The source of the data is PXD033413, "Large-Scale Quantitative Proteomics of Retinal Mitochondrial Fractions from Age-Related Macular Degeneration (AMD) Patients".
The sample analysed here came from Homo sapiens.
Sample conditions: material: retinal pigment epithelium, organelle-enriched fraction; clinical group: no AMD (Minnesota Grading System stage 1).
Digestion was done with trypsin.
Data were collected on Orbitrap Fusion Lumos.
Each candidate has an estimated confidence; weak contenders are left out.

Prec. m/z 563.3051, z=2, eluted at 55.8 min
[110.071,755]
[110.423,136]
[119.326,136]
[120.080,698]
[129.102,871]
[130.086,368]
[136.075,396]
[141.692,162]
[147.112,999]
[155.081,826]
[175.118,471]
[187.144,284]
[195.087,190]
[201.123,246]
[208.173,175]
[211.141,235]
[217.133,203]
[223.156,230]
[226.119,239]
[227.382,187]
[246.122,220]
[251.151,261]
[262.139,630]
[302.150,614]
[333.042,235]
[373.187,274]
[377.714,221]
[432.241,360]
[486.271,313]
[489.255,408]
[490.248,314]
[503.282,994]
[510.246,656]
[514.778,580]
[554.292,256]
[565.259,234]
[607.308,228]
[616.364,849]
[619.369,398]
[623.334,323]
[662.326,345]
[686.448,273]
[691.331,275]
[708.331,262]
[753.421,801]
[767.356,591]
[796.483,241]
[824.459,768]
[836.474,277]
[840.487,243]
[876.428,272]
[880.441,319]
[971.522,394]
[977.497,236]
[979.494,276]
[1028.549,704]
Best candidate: PGFAHLAGLDK (99%)
Modified residues: none
Chemical formula: C52H80N14O14
Calculated mass: 1124.5978 Da
Precursor error: -1.9 ppm
Protein: NADH dehydrogenase [ubiquinone] iron-sulfur protein 2, mitochondrial (NDUFS2, O75306)
Precursor neutral mass: 1124.596 Da
Cleavage: one end was not made by the enzyme
Order not shown by the fragments: G8-L9
Marked peaks: 110.071: immonium H | 120.080: immonium F | 129.102: y1-H2O | 130.086: y1-NH3 | 147.112: y1 | 155.081: b2 | 223.156: internal HL-CO | 251.151: internal HL | 262.139: y2 | 302.150: b3 | 373.187: b4 | 432.241: y4 | 486.271: y9^2 | 490.248: b10^2 | 503.282: y5 | 510.246: b5 | 514.778: y10^2 | 554.292: prec-H2O^2 | 616.364: y6 | 623.334: b6 | 753.421: y7 | 824.459: y8 | 971.522: y9 | 979.494: b10 | 1028.549: y10